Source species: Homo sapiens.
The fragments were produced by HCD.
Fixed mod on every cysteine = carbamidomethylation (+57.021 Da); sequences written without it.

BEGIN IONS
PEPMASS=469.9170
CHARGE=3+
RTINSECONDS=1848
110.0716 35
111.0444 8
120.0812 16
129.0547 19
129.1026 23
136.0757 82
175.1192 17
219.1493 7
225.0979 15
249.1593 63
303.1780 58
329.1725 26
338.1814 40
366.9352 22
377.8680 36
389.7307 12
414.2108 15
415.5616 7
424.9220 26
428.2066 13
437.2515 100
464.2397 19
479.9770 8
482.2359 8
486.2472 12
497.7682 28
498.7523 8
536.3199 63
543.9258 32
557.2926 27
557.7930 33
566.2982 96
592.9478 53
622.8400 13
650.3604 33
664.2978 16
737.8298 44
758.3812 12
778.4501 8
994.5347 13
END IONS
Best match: YLHSEKNVVYR (0.99)
Molecular formula: C64H98N18O18 | Monoisotopic mass: 1406.7306 Da | Precursor mass error: -1.0 ppm | Cleavages seen: 9 of 10 | Protein: RAC-alpha serine/threonine-protein kinase (AKT1, P31749) | Position in protein: 263-273 | Residues whose order the peaks leave open: S4-E5
Identified fragments: 110.07 H immonium | 136.08 Y immonium | 175.12 y1 | 225.10 internal-HS | 249.16 a2 | 338.18 y2 | 377.87 y9(3+) | 389.73 y6(2+) | 414.21 b3 | 415.56 y10(3+) | 428.21 b7-17(2+) | 437.25 y3 | 464.24 p-17(3+) | 482.24 internal-HSEK | 486.25 b8(2+) | 497.77 y8(2+) | 536.32 y4 | 557.29 y9-18(2+) | 557.79 y9-17(2+) | 566.30 y9(2+) | 622.84 y10(2+) | 650.36 y5 | 758.38 b6 | 778.45 y6 | 994.53 y8